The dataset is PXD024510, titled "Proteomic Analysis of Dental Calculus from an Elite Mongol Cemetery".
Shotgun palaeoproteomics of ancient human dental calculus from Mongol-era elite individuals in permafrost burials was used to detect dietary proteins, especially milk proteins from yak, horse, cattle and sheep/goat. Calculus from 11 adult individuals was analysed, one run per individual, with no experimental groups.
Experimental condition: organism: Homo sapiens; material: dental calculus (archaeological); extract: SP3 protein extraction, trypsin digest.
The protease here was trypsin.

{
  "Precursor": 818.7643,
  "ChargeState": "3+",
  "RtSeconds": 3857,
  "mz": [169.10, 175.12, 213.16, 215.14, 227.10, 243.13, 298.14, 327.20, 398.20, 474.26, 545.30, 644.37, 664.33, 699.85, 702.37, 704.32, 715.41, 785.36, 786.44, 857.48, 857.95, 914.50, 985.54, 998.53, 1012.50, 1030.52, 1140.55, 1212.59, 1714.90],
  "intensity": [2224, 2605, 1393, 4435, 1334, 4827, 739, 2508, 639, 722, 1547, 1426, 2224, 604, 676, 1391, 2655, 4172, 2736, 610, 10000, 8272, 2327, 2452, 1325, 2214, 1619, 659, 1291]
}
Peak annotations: 474.26 y5, 545.30 y6, 644.37 y7, 715.41 y8, 786.44 y9, 857.48 y10, 914.50 y11, 985.54 y12, 213.16 b2, 327.20 b3, 1030.52 b10, 1012.50 b10-H2O, 298.14 internal-PEA
Best match: VLNPGGTYLDPEAAAAGAAAVAAQGAK
Confidence in the match: 90%
Matched intensity: 41%; Precursor neutral mass: 2453.271 Da